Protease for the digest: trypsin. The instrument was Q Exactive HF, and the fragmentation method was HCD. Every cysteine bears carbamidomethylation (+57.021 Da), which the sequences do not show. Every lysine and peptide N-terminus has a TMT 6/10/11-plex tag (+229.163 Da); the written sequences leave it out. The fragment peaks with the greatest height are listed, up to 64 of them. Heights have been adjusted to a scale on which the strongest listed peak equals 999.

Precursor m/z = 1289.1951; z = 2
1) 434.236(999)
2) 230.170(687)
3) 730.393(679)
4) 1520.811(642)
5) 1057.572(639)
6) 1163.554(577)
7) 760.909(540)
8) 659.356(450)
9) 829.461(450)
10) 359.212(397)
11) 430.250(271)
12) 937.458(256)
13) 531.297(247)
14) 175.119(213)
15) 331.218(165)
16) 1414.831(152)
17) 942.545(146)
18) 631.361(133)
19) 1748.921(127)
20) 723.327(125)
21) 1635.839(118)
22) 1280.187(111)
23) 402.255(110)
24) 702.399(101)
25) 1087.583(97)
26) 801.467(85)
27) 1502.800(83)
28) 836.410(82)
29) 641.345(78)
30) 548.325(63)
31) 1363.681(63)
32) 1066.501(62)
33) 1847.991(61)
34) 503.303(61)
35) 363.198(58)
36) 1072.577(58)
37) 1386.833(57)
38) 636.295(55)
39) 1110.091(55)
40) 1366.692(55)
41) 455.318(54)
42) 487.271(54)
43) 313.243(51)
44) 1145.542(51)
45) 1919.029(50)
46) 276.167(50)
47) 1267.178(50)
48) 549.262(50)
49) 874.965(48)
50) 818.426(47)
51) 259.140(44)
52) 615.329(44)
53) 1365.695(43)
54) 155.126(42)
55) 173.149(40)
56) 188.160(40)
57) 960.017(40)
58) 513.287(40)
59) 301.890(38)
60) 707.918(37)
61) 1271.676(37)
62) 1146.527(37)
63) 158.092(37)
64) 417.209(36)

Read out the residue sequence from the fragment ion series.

The precursor appears at m/z 1289.1951 with charge 2+; its neutral mass is 2576.376 Da.

We read the y series from the C-terminus, starting from water plus a proton (19.018):
y1 175.119: +156.101 = R
y2 276.167: +101.048 = T
y3 363.198: +87.031 = S
y4 434.236: +71.038 = A
y5 549.262: +115.026 = D
y6 636.295: +87.033 = S
y7 723.327: +87.032 = S
y8 836.410: +113.083 = L/I
y9 937.458: +101.048 = T
y10 1066.501: +129.043 = E
y11 1163.554: +97.053 = P
y12 1520.811: +357.257 = K(+229.16)
y13 1635.839: +115.028 = D
y14 1748.921: +113.082 = L/I
y15 1847.991: +99.070 = V
y16 1919.029: +71.038 = A
Last y ion to MH+: 658.35 = a gap of unknown composition

b series, reading in from the N-terminus, initial value a proton (1.007):
b1 359.212: +358.205 = E with the terminal +229.16
b2 430.250: +71.038 = A
b3 531.297: +101.047 = T
b4 659.356: +128.059 = Q
b5 730.393: +71.037 = A
b6 829.461: +99.068 = V
b7 942.545: +113.084 = L/I
b8 1057.572: +115.027 = D
b9 1414.831: +357.259 = K(+229.16)

matched_peptide = EATQAVLDKPETLSSDASTR; calculated_mass = 2576.370 Da. The ladders do not distinguish L from I.

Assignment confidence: 0.99
Identified fragments: 434.236 [y4], 230.170 [intact tag], 730.393 [b5], 1520.811 [y12], 1057.572 [b8], 1163.554 [y11], 760.909 [y12²⁺], 659.356 [b4], 829.461 [b6], 359.212 [b1], 430.250 [b2], 937.458 [y9], 531.297 [b3], 175.119 [y1], 331.218 [a1], 1414.831 [b9], 942.545 [b7], 631.361 [a4], 1748.921 [y14], 723.327 [y7], 1635.839 [y13], 1280.187 [prec-H2O²⁺], 402.255 [a2], 702.399 [a5], 801.467 [a6], 1502.800 [y12-H2O], 836.410 [y8], 641.345 [b4-H2O], 1066.501 [y10], 1847.991 [y15], 503.303 [a3], 363.198 [y3], 1072.577 [b16²⁺], 1386.833 [a9], 636.295 [y6], 1110.091 [y19²⁺], 455.318 [int KP], 1145.542 [y11-H2O], 1919.029 [y16], 276.167 [y2], 549.262 [y5], 874.965 [y14²⁺], 818.426 [y13²⁺], 259.140 [y2-NH3], 960.017 [y16²⁺], 513.287 [b3-H2O], 1146.527 [y11-NH3], 158.092 [y1-NH3], 417.209 [y4-NH3]